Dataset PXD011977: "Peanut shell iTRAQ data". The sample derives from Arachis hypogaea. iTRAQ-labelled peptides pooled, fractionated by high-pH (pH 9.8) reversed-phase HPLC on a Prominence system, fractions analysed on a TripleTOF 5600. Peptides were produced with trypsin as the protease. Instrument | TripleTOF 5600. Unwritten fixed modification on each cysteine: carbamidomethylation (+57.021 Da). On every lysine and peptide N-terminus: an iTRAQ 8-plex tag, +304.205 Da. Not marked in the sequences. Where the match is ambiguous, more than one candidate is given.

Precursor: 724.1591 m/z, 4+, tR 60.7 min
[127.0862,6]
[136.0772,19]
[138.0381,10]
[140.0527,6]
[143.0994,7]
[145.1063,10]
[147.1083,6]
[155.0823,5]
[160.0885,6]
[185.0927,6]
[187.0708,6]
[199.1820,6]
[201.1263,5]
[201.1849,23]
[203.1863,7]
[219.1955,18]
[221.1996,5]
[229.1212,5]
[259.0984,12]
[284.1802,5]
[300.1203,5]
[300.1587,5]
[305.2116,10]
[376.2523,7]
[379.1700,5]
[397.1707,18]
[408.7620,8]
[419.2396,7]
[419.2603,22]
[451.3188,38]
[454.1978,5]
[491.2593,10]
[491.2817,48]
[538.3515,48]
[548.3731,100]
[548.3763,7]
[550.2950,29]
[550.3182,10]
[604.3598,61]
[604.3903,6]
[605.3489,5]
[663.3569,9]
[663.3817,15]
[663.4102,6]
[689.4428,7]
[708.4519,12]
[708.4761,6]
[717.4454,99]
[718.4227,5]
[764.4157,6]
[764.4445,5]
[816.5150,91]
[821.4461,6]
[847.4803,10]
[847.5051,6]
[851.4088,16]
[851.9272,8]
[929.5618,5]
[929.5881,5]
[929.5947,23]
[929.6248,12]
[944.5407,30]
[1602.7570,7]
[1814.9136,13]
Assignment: ADLLVLLSDVEGLYSGPPSDPK, 99%
Chemical formula: C117[13C]14H213N29[15N]2O41
Calculated monoisotopic mass: 2892.5946 Da
Precursor error: +4.4 ppm
Cleavages seen: 11 of 21
Order not shown by the fragments: L7-G16, P18-S19
Fragment assignments: 548.3731: y2, 717.4454: b4, 816.5150: b5, 604.3598: b3, 491.2817: b2, 451.3188: y1, 944.5407: y6, 929.5947: b6, 136.0772: immonium Y, 397.1707: internal PPSD, 847.4803: y5, 305.2116: intact tag, 376.2523: b1, 663.4102: y3, 187.0708: internal EG, 127.0862: internal GP-CO, 185.0927: internal PS, 300.1203: internal PSD, 155.0823: internal GP, 300.1587: internal EGL